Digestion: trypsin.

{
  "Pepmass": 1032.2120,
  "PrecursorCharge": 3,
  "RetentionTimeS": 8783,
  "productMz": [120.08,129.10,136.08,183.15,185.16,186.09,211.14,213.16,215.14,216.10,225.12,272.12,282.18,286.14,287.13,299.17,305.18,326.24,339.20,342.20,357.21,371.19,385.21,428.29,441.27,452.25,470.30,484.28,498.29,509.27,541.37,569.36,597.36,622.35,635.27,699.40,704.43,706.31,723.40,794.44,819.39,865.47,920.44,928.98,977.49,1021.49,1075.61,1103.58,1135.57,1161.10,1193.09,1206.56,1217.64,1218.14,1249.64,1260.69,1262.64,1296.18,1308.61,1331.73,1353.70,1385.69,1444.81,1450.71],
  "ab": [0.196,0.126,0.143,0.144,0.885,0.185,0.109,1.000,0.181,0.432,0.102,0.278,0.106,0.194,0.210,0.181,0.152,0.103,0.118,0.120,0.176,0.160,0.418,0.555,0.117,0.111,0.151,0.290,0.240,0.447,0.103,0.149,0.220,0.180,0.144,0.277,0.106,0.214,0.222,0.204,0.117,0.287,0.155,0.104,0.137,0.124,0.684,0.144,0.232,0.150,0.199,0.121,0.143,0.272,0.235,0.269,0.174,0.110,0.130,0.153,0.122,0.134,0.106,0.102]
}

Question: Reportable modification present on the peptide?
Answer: Yes - oxidation on M16.

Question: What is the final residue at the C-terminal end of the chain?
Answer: K (lysine).

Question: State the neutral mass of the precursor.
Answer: 3093.614 Da, which is the difference m/z − 1.00728 multiplied by 3.

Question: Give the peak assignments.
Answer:
y3: 305.18
y4: 452.25
y5: 509.27
y6: 622.35
y7: 723.40
y8: 794.44
y9: 865.47
y11: 1075.61
y13: 1260.69
y14: 1331.73
y15: 1444.81
y19(2+): 928.98
y24(2+): 1193.09
y25(2+): 1249.64
b2: 213.16
b3: 326.24
b4: 441.27
b5: 498.29
b6: 597.36
y1-H2O: 129.10
y20-H2O(2+): 977.49
y24-CH4SO(2+): 1161.10
y25-CH4SO(2+): 1217.64
a2: 185.16
a5: 470.30
a6: 569.36
int. PL-CO: 183.15
int. GQ: 186.09
int. PL: 211.14
int. TI: 215.14
int. DGV: 272.12
int. PLA: 282.18
int. LDG: 286.14
int. GQL: 299.17
int. QPL: 339.20
int. LLD: 342.20
int. LAAT: 357.21
int. LDGV: 385.21
Imm-F: 120.08
y25-CH4SO(2+) M+1: 1218.14

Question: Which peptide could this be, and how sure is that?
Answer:
* VLLDGVIDGQLDGAHM[Oxidation]LAGQPLAATIGFGTK	99%

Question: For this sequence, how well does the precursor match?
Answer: The deviation from the calculated m/z of 1032.2129 is -0.9 ppm.

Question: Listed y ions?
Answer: y3, y4, y5, y6, y7, y8, y9, y11, y13, y14, y15, y19, y24 and y25.

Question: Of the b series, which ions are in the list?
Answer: b2, b3, b4, b5 and b6.

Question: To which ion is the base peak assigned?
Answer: You are looking at b2 at m/z 213.16, which corresponds to the first 2 residues (VL), charge 1+.